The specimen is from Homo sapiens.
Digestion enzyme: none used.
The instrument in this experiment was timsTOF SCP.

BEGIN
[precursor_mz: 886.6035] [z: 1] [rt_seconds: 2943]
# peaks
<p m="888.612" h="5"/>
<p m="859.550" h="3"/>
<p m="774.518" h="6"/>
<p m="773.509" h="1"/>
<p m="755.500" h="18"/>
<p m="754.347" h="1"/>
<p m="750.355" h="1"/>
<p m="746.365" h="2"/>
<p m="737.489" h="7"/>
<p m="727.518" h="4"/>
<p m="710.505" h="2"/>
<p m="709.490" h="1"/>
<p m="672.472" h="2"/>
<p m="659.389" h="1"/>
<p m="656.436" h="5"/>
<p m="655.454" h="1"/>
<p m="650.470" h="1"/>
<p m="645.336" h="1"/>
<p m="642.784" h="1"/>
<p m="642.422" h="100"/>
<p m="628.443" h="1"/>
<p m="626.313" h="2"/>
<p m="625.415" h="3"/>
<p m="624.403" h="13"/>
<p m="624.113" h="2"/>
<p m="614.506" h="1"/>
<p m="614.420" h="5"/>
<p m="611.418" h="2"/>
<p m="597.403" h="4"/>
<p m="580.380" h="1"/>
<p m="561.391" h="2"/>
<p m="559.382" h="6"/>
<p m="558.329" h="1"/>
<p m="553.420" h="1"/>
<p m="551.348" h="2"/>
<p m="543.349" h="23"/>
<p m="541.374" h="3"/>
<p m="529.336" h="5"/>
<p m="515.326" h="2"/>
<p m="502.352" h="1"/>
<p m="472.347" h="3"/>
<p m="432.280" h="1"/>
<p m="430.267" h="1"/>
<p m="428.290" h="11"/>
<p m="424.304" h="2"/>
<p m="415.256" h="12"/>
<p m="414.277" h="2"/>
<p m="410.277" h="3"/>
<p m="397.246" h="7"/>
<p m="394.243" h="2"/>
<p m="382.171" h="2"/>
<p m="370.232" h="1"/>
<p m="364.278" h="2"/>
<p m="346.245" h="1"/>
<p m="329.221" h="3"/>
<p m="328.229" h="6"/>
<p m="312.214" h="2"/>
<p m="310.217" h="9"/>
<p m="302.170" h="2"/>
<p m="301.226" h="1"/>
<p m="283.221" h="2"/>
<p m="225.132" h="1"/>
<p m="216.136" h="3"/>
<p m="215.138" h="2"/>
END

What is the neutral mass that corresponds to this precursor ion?
Using (m/z − 1.00728) × 1, the mass is 885.596 Da.

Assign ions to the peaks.
* 472.347 = y4
* 559.382 = y5 +S
* 672.472 = y6 +I
* 773.509 = y7 +T
* 215.138 = b2 +LT
* 328.229 = b3 +I
* 415.256 = b4 +S
* 543.349 = b5 +K
* 642.422 = b6 +V
* 755.500 = b7 +L
* 541.374 = y5-H2O
* 655.454 = y6-NH3
* 397.246 = b4-H2O
* 624.403 = b6-H2O
* 737.489 = b7-H2O
* 614.420 = a6
* 727.518 = a7
* 216.136 = internal SK
* 302.170 = internal TIS
* 329.221 = internal ISK
* 428.290 = internal ISKV
* 430.267 = internal TISK
* 625.415 = b6-H2O+i

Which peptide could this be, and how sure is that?
LTISKVLL
Estimated confidence: very strong

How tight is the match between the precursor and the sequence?
Calculated m/z 886.5972 implies an error of +7.1 ppm.

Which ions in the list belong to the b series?
b2, b3, b4, b5, b6 and b7.